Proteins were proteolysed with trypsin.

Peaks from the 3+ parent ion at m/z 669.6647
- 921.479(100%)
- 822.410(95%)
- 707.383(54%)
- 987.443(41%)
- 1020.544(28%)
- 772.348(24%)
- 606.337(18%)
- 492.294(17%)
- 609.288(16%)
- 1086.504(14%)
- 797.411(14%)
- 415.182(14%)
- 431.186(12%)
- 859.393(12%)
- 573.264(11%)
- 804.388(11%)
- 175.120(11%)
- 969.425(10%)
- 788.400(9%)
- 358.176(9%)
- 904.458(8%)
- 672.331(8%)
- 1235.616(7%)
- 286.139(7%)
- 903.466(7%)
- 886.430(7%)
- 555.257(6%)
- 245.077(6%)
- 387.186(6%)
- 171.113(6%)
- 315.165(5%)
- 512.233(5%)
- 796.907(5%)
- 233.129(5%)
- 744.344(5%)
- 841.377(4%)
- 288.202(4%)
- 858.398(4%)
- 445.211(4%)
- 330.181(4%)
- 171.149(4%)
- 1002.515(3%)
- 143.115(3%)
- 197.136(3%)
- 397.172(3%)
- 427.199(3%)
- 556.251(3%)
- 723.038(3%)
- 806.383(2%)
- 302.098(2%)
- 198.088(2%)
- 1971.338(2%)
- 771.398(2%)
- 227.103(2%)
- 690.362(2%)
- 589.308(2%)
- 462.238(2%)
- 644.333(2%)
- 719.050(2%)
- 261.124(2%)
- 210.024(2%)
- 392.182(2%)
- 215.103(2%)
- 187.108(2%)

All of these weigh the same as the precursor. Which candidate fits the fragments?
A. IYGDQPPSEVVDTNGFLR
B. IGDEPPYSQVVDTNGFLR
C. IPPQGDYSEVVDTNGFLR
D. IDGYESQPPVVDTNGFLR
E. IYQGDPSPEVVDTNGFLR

Option B, IGDEPPYSQVVDTNGFLR. b and y ions matched: 11 for A, 18 for B, 11 for C, 11 for D and 12 for E.

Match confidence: 99%
Matched peaks:
143.115,a2
171.113,b2
175.120,y1
187.108,int. VD-CO
215.103,int. VD
227.103,int. EP
233.129,int. PY-CO
245.077,int. DE
261.124,int. PY
286.139,b3
288.202,y2
302.098,int. GDE
315.165,int. SQV
358.176,int. PPY
387.186,a4
397.172,b4-H2O
415.182,b4
445.211,int. PPYS
492.294,y4
512.233,b5
573.264,int. PPYSQ
589.308,y5-NH3
606.337,y5
609.288,b6
672.331,int. PPYSQV
690.362,y6-NH3
707.383,y6
772.348,b7
788.400,y14-NH3++
796.907,y14++
804.388,y7-H2O
822.410,y7
841.377,b8-H2O
859.393,b8
903.466,y8-H2O
904.458,y8-NH3
921.479,y8
969.425,b9-H2O
987.443,b9
1020.544,y9
1086.504,b10